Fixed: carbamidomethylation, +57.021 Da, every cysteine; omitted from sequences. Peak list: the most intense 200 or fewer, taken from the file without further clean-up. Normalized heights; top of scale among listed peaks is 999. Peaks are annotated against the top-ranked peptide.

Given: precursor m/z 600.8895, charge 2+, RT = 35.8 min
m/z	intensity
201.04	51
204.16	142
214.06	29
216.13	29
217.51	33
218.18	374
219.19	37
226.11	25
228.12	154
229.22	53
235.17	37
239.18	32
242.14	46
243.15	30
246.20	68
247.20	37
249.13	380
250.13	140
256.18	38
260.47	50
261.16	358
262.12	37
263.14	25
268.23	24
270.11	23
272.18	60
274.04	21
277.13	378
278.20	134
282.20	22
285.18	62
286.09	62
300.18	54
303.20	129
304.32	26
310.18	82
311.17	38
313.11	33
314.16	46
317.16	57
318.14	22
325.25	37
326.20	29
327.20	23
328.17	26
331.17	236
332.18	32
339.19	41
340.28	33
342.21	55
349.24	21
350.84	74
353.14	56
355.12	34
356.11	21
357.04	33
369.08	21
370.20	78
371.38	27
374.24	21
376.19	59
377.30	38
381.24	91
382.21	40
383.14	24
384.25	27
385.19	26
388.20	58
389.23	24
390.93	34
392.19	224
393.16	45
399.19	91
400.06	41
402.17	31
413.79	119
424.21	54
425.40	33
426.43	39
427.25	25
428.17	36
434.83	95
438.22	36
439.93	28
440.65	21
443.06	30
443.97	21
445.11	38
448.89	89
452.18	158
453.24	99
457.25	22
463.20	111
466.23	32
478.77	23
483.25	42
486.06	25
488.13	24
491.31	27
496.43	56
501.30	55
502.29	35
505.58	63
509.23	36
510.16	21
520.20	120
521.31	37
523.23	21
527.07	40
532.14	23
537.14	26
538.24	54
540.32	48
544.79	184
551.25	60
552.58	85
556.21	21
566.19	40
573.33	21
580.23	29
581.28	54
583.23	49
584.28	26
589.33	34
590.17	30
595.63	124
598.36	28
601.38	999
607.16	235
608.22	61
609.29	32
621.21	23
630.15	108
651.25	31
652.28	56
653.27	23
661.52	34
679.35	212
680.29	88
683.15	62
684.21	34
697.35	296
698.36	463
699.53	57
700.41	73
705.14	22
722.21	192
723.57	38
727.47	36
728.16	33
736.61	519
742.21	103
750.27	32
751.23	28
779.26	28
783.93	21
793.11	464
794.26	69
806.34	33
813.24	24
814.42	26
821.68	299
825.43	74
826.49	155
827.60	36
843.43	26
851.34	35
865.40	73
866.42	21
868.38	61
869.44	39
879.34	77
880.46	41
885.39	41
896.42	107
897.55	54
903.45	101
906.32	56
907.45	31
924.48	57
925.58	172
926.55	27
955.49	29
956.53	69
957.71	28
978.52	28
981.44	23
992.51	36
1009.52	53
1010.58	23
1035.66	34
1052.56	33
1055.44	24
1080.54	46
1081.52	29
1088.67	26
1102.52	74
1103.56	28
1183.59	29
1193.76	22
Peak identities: 228.12 y2-H2O, 246.20 y2, 249.13 a2, 277.13 b2, 300.18 y3-NH3, 317.16 y3, 370.20 y4-H2O, 371.38 y4-H2O isotope, 376.19 b3, 388.20 y4, 501.30 y5, 544.79 y10++, 697.35 y7, 700.41 b6, 825.43 y8, 924.48 y9, 955.49 b9
Proposed peptide: IYVKPVLAAVK (99%)
Elemental formula: C59H101N13O13 | Theoretical neutral mass: 1199.7642 Da | Bond coverage: 8 of 10 | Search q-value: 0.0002 | Organism: Bacillus subtilis | Observed mass: 1199.764 Da

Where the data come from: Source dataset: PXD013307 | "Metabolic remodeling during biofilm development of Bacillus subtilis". Source species: Bacillus subtilis subsp. subtilis NCIB 3610 = ATCC 6051 = DSM 10. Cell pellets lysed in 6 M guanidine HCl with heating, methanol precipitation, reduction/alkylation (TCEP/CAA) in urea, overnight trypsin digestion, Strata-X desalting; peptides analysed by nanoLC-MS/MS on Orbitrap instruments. Recorded for this sample: strain: NCIB 3610; material: pellicle biofilm cells; time: 32 h. The peptides result from digestion with trypsin. These are HCD spectra. Fragment masses are of low resolution, good to about 0.5 m/z.